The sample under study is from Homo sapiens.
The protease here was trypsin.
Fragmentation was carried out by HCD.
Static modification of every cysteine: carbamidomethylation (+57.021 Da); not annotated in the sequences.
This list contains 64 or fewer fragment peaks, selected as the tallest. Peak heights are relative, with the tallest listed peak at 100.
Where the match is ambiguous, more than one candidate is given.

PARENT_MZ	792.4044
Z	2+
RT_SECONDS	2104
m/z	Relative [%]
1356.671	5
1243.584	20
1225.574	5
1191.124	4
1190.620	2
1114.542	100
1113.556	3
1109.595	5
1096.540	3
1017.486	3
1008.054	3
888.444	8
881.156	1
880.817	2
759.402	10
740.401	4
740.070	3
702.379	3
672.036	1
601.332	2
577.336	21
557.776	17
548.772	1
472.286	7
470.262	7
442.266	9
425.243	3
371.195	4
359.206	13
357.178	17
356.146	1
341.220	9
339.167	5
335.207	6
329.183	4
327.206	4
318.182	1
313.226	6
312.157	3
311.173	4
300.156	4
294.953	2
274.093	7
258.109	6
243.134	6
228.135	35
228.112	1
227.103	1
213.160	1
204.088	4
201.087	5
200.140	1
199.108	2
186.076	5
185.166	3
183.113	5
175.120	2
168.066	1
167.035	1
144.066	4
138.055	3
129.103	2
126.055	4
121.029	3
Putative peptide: GAVIEPEQ(deam)GTELPSR
Estimated confidence: 99%
Elemental formula: C67H110N18O26 | Measured neutral mass: 1582.794 Da
Ion assignments: 175.120 = y1; 359.206 = y3; 472.286 = y4; 601.332 = y5; 702.379 = y6; 759.402 = y7; 888.444 = y8; 1017.486 = y9; 1114.542 = y10; 557.776 = y10^2; 1243.584 = y11; 1356.671 = y12; 228.135 = b3; 341.220 = b4; 470.262 = b5; 1096.540 = y10-H2O; 548.772 = y10-H2O^2; 200.140 = a3; 313.226 = a4; 442.266 = a5; 185.166 = int. VI-CO; 199.108 = int. EP-CO; 213.160 = int. VI; 227.103 = int. EP; 243.134 = int. IE; 356.146 = int. EPE